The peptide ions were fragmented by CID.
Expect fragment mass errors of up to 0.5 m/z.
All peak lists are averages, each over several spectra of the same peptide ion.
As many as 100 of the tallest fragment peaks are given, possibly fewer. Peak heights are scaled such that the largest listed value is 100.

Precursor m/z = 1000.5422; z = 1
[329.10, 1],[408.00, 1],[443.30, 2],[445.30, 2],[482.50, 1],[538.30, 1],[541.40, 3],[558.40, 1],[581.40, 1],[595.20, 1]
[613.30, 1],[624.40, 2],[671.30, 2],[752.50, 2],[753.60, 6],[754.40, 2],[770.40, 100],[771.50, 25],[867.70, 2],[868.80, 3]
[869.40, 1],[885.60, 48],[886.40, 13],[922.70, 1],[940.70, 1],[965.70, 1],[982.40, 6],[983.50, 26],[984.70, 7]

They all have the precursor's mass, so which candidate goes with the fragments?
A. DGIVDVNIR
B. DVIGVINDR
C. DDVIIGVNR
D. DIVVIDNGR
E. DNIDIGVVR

It is C, DDVIIGVNR.

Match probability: 99%
Peak labels:
m/z 770.40: y7+
m/z 885.60: y8+
m/z 983.50: precursor-NH3+
m/z 771.50: y7+ iso1
m/z 886.40: y8+ iso1